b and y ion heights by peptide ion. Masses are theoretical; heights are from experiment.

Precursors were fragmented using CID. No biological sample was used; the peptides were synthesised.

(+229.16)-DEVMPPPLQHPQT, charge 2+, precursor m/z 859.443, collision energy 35
345.177: 26 "y3"
474.240: 15 "b2"
482.236: 5 "y4"
507.772: 3 "y9++"
573.308: 29 "b3"
610.294: 2 "y5"
687.348: 26 "y12++"
704.349: 100 "b4"
735.884: 8 "b11++"
799.914: 36 "b12++"
801.401: 17 "b5"
820.431: 8 "y7"
898.454: 3 "b6"
917.484: 9 "y8"
1014.537: 66 "y9"
1108.591: 12 "b8"
1145.577: 11 "y10"
1236.650: 42 "b9"
1244.646: 4 "y11"
1373.688: 37 "y12"

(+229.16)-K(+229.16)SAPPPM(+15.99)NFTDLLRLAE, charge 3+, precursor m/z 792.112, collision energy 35
337.734: 6 "b2++"
373.252: 39 "b3++"
421.779: 28 "b4++"
488.283: 6 "y4"
587.428: 6 "b1"
592.349: 11 "b7++"
601.367: 6 "y5"
649.371: 11 "b8++"
674.460: 17 "b2"
714.451: 39 "y6"
718.366: 50 "y12++"
722.905: 17 "b9++"
745.497: 100 "b3"
766.893: 28 "y13++"
773.429: 11 "b10++"
815.419: 89 "y14++"
829.478: 11 "y7"
830.942: 28 "b11++"
842.550: 6 "b4"
887.484: 6 "b12++"
930.525: 28 "y8"
944.026: 11 "b13++"
1077.594: 17 "y9"
1078.619: 11 "b15++"
1191.637: 11 "y10"
1435.725: 11 "y12"
1629.830: 6 "y14"

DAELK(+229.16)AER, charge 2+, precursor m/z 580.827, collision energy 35
175.119: 3 "y1"
316.114: 1 "b3"
366.732: 2 "y4++"
375.199: 1 "y3"
423.274: 19 "y5++"
429.198: 1 "b4"
487.795: 4 "y6++"
523.314: 100 "y7++"
732.457: 1 "y4"
786.456: 4 "b5"
857.493: 2 "b6"
986.536: 11 "b7"

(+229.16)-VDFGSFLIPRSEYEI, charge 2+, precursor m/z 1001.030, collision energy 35
329.239: 10 "b1"
444.266: 73 "b2"
591.334: 13 "b3"
640.282: 1 "y5"
648.355: 11 "b4"
681.393: 12 "b10++"
724.909: 7 "b11++"
735.387: 16 "b5"
779.401: 3 "y13++"
789.430: 47 "b12++"
796.384: 4 "y6"
836.914: 3 "y14++"
870.962: 57 "b13++"
882.456: 61 "b6"
893.436: 95 "y7"
935.483: 100 "b14++"
1006.520: 8 "y8"
1108.624: 92 "b8"
1119.604: 16 "y9"
1205.677: 1 "b9"
1266.673: 13 "y10"
1353.705: 10 "y11"
1410.726: 24 "y12"
1557.795: 74 "y13"
1672.822: 25 "y14"

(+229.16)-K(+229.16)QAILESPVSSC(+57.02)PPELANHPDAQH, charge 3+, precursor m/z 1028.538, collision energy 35
355.172: 3 "y3"
358.247: 2 "b2++"
393.766: 8 "b3++"
450.308: 8 "b4++"
470.199: 1 "y4"
501.741: 2 "y9++"
506.850: 10 "b5++"
567.252: 22 "y5"
571.371: 32 "b6++"
587.428: 6 "b1"
614.887: 31 "b7++"
663.413: 36 "b8++"
704.311: 9 "y6"
712.948: 28 "b9++"
715.487: 5 "b2"
743.331: 11 "y13++"
756.464: 29 "b10++"
786.524: 11 "b3"
799.980: 14 "b11++"
818.354: 10 "y7"
830.363: 15 "y15++"
879.897: 69 "y16++"
889.391: 15 "y8"
899.608: 15 "b4"
928.521: 25 "b13++"
971.939: 17 "y18++"
977.048: 34 "b14++"
1002.475: 14 "y9"
1012.692: 8 "b5"
1041.569: 15 "b15++"
1093.003: 3 "y20++"
1098.111: 18 "b16++"
1131.518: 7 "y10"
1133.630: 14 "b17++"
1141.734: 30 "b6"
1185.063: 2 "y22++"
1190.651: 18 "b18++"
1228.571: 48 "y11"
1259.180: 48 "b19++"
1307.707: 6 "b20++"
1325.623: 100 "y12"
1365.220: 26 "b21++"
1400.739: 6 "b22++"
1424.888: 14 "b9"
1464.768: 30 "b23++"
1485.654: 9 "y13"
1511.920: 4 "b10"
1572.686: 7 "y14"
1598.952: 4 "b11"
1659.718: 8 "y15"
1758.786: 16 "y16"
1855.839: 5 "y17"
1942.871: 2 "y18"

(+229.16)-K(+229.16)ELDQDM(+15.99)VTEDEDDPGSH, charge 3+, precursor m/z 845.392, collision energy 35
397.183: 23 "y4"
472.794: 10 "b4++"
512.210: 2 "y5"
587.428: 1 "b1"
594.337: 9 "b6++"
667.855: 4 "b7++"
716.471: 2 "b2"
717.389: 6 "b8++"
756.279: 2 "y7"
767.913: 3 "b9++"
795.797: 1 "y14++"
829.555: 1 "b3"
832.434: 1 "b10++"
871.306: 1 "y8"
889.948: 11 "b11++"
944.582: 6 "b4"
954.469: 3 "b12++"
1011.983: 13 "b13++"
1069.496: 100 "b14++"
1072.640: 2 "b5"
1101.397: 2 "y10"
1146.533: 2 "b16++"
1187.667: 3 "b6"
1190.049: 4 "b17++"
1347.500: 1 "y12"
1534.819: 1 "b9"

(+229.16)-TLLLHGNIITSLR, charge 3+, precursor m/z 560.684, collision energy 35
175.119: 4 "y1"
288.203: 2 "y2"
331.218: 2 "b1"
375.235: 7 "y3"
404.268: 52 "b5++"
432.779: 37 "b6++"
444.302: 21 "b2"
476.283: 33 "y4"
489.800: 63 "b7++"
505.791: 59 "y9++"
546.342: 61 "b8++"
589.367: 70 "y5"
602.884: 21 "b9++"
618.875: 2 "y11++"
653.408: 7 "b10++"
670.470: 100 "b4"
675.417: 2 "y12++"
696.924: 3 "b11++"
702.451: 21 "y6"
753.466: 3 "b12++"
807.529: 4 "b5"
816.494: 24 "y7"
873.515: 72 "y8"
1010.574: 4 "y9"

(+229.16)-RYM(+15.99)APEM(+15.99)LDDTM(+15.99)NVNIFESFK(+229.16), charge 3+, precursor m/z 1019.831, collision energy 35
376.276: 1 "y1"
497.255: 1 "b6++"
523.344: 2 "y2"
610.376: 4 "y3"
684.828: 3 "b9++"
739.419: 4 "y4"
742.342: 8 "b10++"
767.407: 1 "b4"
886.487: 8 "y5"
923.405: 2 "b13++"
972.939: 4 "b14++"
993.503: 7 "b6"
999.571: 100 "y6"
1029.960: 1 "b15++"
1086.502: 3 "b16++"
1113.614: 6 "y7"
1160.036: 3 "b17++"
1212.683: 1 "y8"
1224.558: 2 "b18++"
1326.725: 1 "y9"
1574.809: 3 "y11"
1689.836: 2 "y12"

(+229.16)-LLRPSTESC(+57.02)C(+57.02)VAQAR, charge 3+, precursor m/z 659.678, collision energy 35
246.156: 3 "y2"
306.723: 10 "b3++"
343.254: 13 "b1"
352.679: 3 "y6++"
374.215: 13 "y3"
398.766: 3 "b5++"
432.694: 6 "y7++"
445.252: 39 "y4"
449.290: 6 "b6++"
456.338: 19 "b2"
476.210: 6 "y8++"
513.811: 61 "b7++"
540.732: 13 "y9++"
544.320: 32 "y5"
557.327: 10 "b8++"
612.439: 13 "b3"
634.772: 13 "y11++"
637.342: 100 "b9++"
683.298: 13 "y12++"
704.351: 32 "y6"
709.492: 6 "b4"
717.358: 84 "b10++"
766.892: 74 "b11++"
802.410: 81 "b12++"
817.891: 48 "y14++"
864.381: 42 "y7"
866.440: 87 "b13++"
897.572: 6 "b6"
901.958: 87 "b14++"
951.414: 84 "y8"
1080.456: 16 "y9"
1181.504: 6 "y10"
1268.536: 3 "y11"
1365.589: 19 "y12"
1603.813: 3 "b12"

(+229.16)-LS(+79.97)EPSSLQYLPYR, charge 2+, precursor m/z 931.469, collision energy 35
343.254: 22 "b1"
435.235: 39 "y3"
510.253: 7 "b2"
548.319: 15 "y4"
639.295: 20 "b3"
676.846: 1 "y11++"
711.382: 16 "y5"
736.348: 1 "b4"
823.380: 3 "b5"
839.441: 14 "y6"
910.412: 4 "b6"
952.525: 5 "y7"
1023.496: 2 "b7"
1039.557: 8 "y8"
1126.589: 3 "y9"
1151.555: 8 "b8"
1223.642: 100 "y10"
1314.618: 9 "b9"
1352.684: 41 "y11"
1427.702: 27 "b10"
1519.683: 5 "y12"
1687.818: 4 "b12"

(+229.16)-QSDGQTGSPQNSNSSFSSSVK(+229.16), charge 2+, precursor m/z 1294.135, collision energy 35
376.276: 11 "y1"
445.261: 6 "b2"
475.344: 6 "y2"
560.288: 100 "b3"
562.376: 13 "y3"
617.309: 8 "b4"
649.408: 16 "y4"
736.440: 24 "y5"
745.368: 27 "b5"
799.405: 1 "y13++"
846.415: 20 "b6"
883.509: 17 "y6"
903.437: 19 "b7"
921.955: 2 "y16++"
970.541: 18 "y7"
990.469: 83 "b8"
1057.573: 27 "y8"
1087.522: 2 "b9"
1115.525: 2 "y20++"
1171.616: 18 "y9"
1215.580: 26 "b10"
1258.648: 34 "y10"
1329.623: 15 "b11"
1372.691: 24 "y11"
1416.655: 8 "b12"
1500.749: 3 "y12"
1530.698: 15 "b13"
1597.802: 92 "y13"
1617.730: 7 "b14"
1684.834: 12 "y14"
1704.762: 5 "b15"
1741.855: 22 "y15"
1842.903: 17 "y16"
1851.831: 6 "b16"
1938.863: 5 "b17"
1970.962: 1 "y17"

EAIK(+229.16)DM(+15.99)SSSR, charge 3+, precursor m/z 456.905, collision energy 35
175.119: 4 "y1"
201.087: 6 "b2"
262.151: 5 "y2"
292.129: 6 "y5++"
314.171: 4 "b3"
336.218: 4 "b4++"
349.183: 28 "y3"
393.732: 11 "b5++"
436.215: 80 "y4"
467.249: 7 "b6++"
510.765: 3 "b7++"
528.271: 100 "y7++"
583.250: 17 "y5"
584.813: 16 "y8++"
597.797: 2 "b9++"
620.332: 10 "y9++"
671.429: 5 "b4"
698.277: 24 "y6"
786.456: 1 "b5"